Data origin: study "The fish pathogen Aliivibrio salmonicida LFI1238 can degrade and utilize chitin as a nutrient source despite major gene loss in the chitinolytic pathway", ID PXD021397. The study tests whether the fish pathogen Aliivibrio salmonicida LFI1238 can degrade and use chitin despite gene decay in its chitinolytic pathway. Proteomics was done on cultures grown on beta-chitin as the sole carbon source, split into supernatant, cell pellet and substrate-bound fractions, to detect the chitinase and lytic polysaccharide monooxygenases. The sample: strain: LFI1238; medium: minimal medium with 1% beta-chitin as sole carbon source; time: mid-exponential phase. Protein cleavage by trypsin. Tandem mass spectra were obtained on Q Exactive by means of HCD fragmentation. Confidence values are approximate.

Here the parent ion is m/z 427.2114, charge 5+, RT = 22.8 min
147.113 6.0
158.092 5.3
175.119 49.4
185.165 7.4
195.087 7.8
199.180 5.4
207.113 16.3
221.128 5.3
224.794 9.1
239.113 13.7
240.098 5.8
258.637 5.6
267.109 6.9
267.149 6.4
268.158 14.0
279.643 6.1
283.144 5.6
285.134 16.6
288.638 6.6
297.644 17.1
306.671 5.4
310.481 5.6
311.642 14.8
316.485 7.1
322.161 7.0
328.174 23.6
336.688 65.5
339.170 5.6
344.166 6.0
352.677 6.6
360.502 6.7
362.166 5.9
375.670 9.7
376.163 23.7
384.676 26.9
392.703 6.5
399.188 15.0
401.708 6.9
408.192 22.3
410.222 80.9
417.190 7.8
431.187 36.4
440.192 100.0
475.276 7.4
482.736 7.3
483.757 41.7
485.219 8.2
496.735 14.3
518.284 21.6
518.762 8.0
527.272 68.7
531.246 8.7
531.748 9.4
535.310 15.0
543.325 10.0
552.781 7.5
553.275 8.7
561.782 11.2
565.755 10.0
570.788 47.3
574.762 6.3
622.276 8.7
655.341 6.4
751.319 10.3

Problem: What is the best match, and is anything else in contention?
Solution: HTM[Oxidation]VHEQISSFFHGFRR, 99%

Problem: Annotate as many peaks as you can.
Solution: y1-17 (158.092), y1 (175.119), internal HG (195.087), y5(3+) (224.794), b2 (239.113), internal HE (267.109), y4(2+) (268.158), internal FH (285.134), b5(2+) (311.642), y5-17(2+) (328.174), y5(2+) (336.688), b9(3+) (360.502), b6(2+) (376.163), y6-17(2+) (401.708), y6(2+) (410.222), b7-18(2+) (431.187), b7(2+) (440.192), y7(2+) (483.757), b4 (485.219), b8(2+) (496.735), y4-17 (518.284), y8-17(2+) (518.762), y8(2+) (527.272), b9-18(2+) (531.246), b9-18(2+) M+1 (531.748), y4 (535.310), y9-18(2+) (561.782), y9(2+) (570.788), b10-18(2+) (574.762), b5 (622.276), y5-17 (655.341), b6 (751.319)

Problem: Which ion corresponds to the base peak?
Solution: Ion: b7(2+). m/z: 440.192. Corresponds to the first 7 residues (HTMVHEQ), charge 2+.